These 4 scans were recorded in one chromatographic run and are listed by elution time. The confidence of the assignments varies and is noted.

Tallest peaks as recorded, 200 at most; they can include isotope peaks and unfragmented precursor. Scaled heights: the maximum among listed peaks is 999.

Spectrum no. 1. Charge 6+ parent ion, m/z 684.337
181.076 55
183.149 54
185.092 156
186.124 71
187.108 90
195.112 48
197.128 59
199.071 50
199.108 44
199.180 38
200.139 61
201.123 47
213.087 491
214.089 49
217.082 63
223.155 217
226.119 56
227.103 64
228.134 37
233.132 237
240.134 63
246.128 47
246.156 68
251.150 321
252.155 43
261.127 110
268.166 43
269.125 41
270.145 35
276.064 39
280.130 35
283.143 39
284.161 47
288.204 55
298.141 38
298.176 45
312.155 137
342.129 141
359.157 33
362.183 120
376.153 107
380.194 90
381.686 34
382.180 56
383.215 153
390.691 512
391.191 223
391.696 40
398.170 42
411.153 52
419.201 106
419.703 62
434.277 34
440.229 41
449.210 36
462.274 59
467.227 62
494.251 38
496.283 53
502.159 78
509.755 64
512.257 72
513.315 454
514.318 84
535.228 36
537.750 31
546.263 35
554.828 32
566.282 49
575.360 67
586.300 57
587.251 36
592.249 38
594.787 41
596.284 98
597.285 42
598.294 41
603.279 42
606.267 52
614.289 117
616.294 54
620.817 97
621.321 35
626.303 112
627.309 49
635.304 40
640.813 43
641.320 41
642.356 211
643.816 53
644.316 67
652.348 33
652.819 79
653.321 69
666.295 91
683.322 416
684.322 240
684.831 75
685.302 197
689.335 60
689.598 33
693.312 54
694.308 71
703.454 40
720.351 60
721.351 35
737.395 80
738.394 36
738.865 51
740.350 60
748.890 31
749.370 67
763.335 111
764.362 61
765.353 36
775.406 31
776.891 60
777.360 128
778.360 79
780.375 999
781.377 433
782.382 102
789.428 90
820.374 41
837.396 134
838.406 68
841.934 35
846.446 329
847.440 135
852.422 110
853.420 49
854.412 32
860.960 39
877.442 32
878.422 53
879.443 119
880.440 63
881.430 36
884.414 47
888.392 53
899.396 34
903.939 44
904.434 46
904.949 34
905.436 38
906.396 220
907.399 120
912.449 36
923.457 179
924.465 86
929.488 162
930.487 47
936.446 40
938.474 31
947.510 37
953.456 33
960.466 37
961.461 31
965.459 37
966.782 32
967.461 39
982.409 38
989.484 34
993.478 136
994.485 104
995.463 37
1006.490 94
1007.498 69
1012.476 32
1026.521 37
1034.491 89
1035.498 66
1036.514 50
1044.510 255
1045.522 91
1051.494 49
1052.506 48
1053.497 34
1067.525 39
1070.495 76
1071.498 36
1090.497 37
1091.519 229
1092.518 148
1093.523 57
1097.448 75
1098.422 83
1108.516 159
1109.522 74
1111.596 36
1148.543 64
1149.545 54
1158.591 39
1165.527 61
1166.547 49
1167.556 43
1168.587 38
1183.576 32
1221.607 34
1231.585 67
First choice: unidentified
Precursor neutral mass: 4099.978 Da

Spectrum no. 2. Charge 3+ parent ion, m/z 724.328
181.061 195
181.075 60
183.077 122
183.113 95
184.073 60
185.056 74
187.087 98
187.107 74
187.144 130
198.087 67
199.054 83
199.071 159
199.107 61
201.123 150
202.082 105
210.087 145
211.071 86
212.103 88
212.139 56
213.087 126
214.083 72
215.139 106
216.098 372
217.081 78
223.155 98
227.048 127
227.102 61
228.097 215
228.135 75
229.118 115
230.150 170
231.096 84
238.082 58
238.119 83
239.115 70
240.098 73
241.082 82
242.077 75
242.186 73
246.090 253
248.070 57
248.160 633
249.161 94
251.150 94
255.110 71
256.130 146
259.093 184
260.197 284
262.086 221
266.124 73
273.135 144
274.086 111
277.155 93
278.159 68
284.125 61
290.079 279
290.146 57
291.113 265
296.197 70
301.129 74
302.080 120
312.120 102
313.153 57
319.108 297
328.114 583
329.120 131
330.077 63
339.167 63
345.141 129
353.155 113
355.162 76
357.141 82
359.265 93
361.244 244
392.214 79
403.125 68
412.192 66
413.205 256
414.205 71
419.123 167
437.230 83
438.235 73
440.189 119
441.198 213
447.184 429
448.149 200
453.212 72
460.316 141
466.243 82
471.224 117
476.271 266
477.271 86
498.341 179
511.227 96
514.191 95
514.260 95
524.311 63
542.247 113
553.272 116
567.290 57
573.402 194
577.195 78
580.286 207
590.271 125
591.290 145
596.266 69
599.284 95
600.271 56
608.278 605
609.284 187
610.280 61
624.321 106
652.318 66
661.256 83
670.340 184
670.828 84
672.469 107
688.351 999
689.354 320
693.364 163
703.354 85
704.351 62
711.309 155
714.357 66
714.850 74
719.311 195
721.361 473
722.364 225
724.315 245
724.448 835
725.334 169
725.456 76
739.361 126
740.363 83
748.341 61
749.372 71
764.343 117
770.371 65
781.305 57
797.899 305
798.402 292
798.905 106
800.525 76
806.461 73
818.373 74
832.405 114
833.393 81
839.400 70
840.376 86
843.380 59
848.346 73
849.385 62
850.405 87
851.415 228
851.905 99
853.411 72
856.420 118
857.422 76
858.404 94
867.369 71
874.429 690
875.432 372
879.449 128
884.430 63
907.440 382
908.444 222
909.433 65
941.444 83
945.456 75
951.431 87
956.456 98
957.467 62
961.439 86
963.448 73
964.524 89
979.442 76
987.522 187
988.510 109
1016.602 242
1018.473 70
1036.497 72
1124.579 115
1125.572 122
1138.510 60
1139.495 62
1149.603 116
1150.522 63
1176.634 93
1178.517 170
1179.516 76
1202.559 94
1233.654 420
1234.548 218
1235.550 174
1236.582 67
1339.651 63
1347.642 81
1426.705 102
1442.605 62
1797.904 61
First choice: (cam)-TC(cam)EEPASSGAHIWPDDITK
Conf.: 0.70
Competing matches: none
Precursor neutral mass: 2169.962 Da
Fragment annotation: 198.087 int(SGA-H2O), 216.098 int(SGA), 230.150 y2-H2O, 238.119 int(PAS-H2O), 248.160 y2, 249.161 y2 isotope, 256.130 int(PAS), 266.124 int(GAH), 291.113 a2, 319.108 b2, 328.114 int(PDD), 329.120 int(PDD) isotope, 353.155 int(SGAH), 361.244 y3, 419.123 int(C(cam)EE), 437.230 int(HIW), 441.198 int(PDDI), 448.149 b3, 476.271 y4, 477.271 y4 isotope, 514.191 int(WPDD), 542.247 int(PDDIT), 577.195 b4, 591.290 y5, 670.340 y12++, 688.351 y6, 689.354 y6 isotope, 749.372 y14++, 797.899 y15++, 798.402 y15++ isotope, 798.905 y15++ 2nd isotope, 848.346 b15++, 853.411 y16-H2O++, 856.420 y7-H2O, 857.422 y7-H2O isotope, 874.429 y7, 875.432 y7 isotope, 987.522 y8, 1124.579 y9, 1339.651 y12, 1426.705 y13

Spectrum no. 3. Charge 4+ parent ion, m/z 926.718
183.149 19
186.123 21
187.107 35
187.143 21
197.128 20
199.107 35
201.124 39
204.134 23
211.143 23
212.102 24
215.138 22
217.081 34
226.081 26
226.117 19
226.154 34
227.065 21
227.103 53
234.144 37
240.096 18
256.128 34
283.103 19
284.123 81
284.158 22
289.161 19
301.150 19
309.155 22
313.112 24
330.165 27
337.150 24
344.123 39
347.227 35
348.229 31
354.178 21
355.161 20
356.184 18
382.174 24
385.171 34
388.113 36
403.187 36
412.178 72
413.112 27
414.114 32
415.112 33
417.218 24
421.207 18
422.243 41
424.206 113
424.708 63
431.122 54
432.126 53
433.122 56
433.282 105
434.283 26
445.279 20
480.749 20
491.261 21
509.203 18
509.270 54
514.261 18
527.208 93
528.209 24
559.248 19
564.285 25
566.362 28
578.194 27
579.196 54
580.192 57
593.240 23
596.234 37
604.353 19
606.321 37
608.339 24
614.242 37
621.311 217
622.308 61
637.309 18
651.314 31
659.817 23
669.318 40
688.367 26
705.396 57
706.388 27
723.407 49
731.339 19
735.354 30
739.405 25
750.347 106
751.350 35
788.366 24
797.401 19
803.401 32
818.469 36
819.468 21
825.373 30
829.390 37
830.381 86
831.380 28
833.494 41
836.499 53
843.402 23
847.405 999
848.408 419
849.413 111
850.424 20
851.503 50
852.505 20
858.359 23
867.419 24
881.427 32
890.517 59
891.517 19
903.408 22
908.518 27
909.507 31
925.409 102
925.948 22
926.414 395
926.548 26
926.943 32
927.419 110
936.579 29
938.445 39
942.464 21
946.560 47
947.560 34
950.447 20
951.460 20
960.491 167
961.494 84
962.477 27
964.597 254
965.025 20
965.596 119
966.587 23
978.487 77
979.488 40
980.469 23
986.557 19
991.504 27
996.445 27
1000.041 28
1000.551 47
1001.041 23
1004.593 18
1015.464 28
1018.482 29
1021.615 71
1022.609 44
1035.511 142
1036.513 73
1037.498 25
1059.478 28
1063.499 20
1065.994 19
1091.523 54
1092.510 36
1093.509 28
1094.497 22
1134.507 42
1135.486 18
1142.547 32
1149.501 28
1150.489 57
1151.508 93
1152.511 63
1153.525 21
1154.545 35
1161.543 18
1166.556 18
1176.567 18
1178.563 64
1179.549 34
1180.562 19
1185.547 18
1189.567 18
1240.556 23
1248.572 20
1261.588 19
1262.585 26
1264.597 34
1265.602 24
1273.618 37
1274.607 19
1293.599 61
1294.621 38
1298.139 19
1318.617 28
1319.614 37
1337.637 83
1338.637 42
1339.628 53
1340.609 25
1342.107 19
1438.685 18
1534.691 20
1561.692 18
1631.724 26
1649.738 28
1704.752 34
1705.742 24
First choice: unassigned
Precursor neutral mass: 3702.843 Da

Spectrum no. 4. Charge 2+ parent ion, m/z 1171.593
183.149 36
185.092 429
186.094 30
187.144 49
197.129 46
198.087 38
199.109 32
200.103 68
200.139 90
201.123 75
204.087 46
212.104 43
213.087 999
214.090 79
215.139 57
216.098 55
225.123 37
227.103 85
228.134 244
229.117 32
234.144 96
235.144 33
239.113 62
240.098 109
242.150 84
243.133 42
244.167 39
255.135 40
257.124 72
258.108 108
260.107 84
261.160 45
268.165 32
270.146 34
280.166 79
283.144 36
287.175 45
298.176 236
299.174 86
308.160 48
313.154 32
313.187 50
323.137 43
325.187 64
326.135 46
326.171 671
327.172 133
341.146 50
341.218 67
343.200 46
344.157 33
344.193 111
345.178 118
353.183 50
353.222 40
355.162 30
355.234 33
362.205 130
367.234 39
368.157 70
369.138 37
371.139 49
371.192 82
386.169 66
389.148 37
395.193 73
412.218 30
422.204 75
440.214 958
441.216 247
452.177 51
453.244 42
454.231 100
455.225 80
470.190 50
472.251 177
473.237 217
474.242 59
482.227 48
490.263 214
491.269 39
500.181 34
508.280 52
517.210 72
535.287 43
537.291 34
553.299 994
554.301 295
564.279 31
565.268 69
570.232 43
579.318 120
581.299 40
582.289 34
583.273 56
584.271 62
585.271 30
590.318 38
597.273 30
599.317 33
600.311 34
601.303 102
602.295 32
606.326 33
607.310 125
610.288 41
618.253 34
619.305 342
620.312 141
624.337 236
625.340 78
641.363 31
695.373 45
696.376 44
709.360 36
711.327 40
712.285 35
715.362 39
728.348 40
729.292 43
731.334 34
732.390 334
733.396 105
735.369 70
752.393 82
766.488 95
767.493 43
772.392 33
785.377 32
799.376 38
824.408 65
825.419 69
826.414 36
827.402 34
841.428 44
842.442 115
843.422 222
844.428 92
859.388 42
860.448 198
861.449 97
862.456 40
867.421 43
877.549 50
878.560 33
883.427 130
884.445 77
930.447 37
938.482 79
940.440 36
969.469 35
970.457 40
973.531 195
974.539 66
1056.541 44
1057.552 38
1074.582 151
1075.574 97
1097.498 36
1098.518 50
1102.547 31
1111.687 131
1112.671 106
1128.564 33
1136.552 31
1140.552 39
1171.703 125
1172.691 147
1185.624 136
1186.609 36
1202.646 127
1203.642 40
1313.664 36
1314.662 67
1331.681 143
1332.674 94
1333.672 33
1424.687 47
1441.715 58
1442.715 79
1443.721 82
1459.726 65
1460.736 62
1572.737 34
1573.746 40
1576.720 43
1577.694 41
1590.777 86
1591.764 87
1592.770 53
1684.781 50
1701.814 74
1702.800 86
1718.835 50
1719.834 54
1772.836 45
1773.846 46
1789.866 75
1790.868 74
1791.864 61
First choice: (+26)-DALNLAQMQEQTLQLEQQSK
Conf.: 0.90
Competing matches: none
Share of listed intensity explained: 72% | Precursor neutral mass: 2341.171 Da | Residues the ladder does not order: D1-A2, S19-K20
Fragment annotation: 185.092 a2, 186.094 a2 isotope, 187.144 int(TL-CO), 197.129 int(TL-H2O), 198.087 int(QS-H2O), 200.103 int(AQ), 200.139 int(LN-CO), 213.087 b2, 214.090 b2 isotope, 215.139 int(TL), 216.098 int(QS), 225.123 int(LE-H2O), 228.134 int(LN), 234.144 y2, 240.098 int(QE-H2O), 242.150 int(LQ), 243.133 int(LE), 257.124 int(QQ), 258.108 int(QE), 260.107 int(QM), 298.176 a3, 299.174 int(ALN), 308.160 b3-H2O, 313.187 int(LAQ), 325.187 int(QTL-H2O), 326.171 b3, 327.172 b3 isotope, 341.218 int(LNL), 343.200 int(QTL), 344.157 int(QQS), 344.193 y3-H2O, 345.178 y3-NH3, 353.183 int(QLE-H2O), 355.234 int(LQL), 362.205 y3, 368.157 int(QEQ-H2O), 371.139 int(MQE-H2O), 371.192 int(QLE), 386.169 int(QEQ), 389.148 int(MQE), 412.218 a4, 422.204 b4-H2O, 440.214 b4, 441.216 b4 isotope, 472.251 y4-H2O, 473.237 y4-NH3, 474.242 y4-NH3 isotope, 490.263 y4, 491.269 y4 isotope, 517.210 int(QMQE), 535.287 b5-H2O, 553.299 b5, 554.301 b5 isotope, 606.326 b6-H2O, 607.310 b6-NH3, 619.305 y5, 620.312 y5 isotope, 624.337 b6, 625.340 b6 isotope, 715.362 y6-NH3, 732.390 y6, 733.396 y6 isotope, 735.369 b7-NH3, 752.393 b7, 842.442 y7-H2O, 843.422 y7-NH3, 844.428 y7-NH3 isotope, 860.448 y7, 861.449 y7 isotope, 862.456 y7 2nd isotope, 883.427 b8, 973.531 y8, 974.539 y8 isotope, 1056.541 y18-H2O++, 1074.582 y9, 1185.624 y10-NH3, 1202.646 y10, 1203.642 y10 isotope, 1313.664 y11-H2O, 1314.662 y11-NH3, 1331.681 y11, 1332.674 y11 isotope, 1333.672 y11 2nd isotope, 1441.715 y12-H2O, 1442.715 y12-NH3, 1443.721 y12-NH3 isotope, 1459.726 y12, 1460.736 y12 isotope, 1573.746 y13-NH3, 1590.777 y13, 1701.814 y14-NH3, 1718.835 y14, 1719.834 y14 isotope, 1772.836 y15-NH3, 1773.846 y15-NH3 isotope, 1789.866 y15, 1790.868 y15 isotope, 1791.864 y15 2nd isotope

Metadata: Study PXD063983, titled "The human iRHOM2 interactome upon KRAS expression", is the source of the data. Species of origin: Homo sapiens. Anti-HA immunoprecipitation from DDM RIPA lysates; on-bead urea denaturation, TCEP/chloroacetamide, LysC/trypsin digest, HLB desalting; nanoLC C18 50 cm, 60 min gradient, Q Exactive DDA top10 HCD. Recorded for this sample: material: cells (anti-HA immunoprecipitate); genotype: HA-iRhom2 wild type; treatment: GFP control; medium: DMEM high glucose with 10% FBS; extract: anti-HA pull-down, on-bead tryptic digest. The enzyme used for digestion was trypsin. The instrument was Q Exactive, and the fragmentation method was HCD.